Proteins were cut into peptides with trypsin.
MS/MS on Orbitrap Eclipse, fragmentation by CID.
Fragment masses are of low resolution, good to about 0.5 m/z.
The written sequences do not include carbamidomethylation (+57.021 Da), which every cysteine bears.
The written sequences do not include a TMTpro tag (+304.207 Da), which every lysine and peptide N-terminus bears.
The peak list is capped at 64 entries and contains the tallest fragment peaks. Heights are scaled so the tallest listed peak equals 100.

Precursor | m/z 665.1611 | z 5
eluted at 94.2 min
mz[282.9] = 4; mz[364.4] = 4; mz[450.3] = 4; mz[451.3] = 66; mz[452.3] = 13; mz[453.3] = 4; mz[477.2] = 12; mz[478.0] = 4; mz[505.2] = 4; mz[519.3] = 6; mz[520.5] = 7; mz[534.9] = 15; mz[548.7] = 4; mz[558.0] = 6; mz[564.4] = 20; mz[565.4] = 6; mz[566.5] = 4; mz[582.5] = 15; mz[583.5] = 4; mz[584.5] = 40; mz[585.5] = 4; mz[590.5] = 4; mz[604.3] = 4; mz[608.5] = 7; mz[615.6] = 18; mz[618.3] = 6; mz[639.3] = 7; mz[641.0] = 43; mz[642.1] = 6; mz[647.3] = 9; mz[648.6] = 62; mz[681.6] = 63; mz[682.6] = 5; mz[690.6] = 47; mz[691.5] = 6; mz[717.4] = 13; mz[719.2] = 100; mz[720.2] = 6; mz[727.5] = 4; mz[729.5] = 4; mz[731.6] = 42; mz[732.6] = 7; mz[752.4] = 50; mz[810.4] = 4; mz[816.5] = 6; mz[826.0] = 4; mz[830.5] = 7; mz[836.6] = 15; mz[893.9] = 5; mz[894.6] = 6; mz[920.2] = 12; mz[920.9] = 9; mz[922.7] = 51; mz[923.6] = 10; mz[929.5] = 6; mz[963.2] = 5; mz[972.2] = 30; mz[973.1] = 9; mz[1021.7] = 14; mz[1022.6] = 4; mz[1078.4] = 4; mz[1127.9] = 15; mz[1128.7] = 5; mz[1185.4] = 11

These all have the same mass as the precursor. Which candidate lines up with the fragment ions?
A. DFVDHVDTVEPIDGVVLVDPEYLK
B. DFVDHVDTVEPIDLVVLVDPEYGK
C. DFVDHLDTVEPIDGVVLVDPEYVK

Choose A, DFVDHVDTVEPIDGVVLVDPEYLK. Count the b and y ions that match: 21 for A, 6 for B and 4 for C.

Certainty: confident
Ions assigned:
282.9: y2²⁺
364.4: y3²⁺
451.3: y1
452.3: y1 iso1
477.2: y5²⁺
534.9: y6²⁺
564.4: y2
565.4: y2 iso1
584.5: y7²⁺
641.0: y8²⁺
690.6: y9²⁺
727.5: y3
731.6: b10²⁺
826.0: y12²⁺
836.6: b12²⁺
893.9: b13²⁺
922.7: b14²⁺
972.2: b15²⁺
1021.7: b16²⁺
1078.4: b17²⁺
1127.9: b18²⁺
1185.4: b19²⁺